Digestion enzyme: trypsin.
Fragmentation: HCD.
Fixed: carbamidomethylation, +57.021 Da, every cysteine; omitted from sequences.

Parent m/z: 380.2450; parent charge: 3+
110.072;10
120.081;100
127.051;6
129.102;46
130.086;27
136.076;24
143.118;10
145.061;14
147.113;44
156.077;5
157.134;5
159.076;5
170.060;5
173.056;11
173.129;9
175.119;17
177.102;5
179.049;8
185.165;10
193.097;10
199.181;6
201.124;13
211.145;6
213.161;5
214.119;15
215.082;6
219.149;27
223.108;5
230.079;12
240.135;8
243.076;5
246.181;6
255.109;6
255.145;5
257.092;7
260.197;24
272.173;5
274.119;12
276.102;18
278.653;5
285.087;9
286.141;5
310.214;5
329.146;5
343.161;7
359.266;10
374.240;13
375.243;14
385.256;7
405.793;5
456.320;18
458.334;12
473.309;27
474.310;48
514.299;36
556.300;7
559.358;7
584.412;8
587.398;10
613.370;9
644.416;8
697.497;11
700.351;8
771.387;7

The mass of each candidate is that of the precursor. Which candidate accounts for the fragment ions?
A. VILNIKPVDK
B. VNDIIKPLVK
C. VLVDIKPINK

Candidate B. The number of matched b and y ions is 2 for A, 9 for B and 3 for C.

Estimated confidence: 99%
Assigned peaks: 147.11: y1, 246.18: y2, 359.27: y3, 456.32: y4, 584.41: y5, 697.50: y6, 405.79: y7++, 214.12: b2, 329.15: b3, 129.10: y1-H2O, 130.09: y1-NH3, 374.24: precursor-H2O+++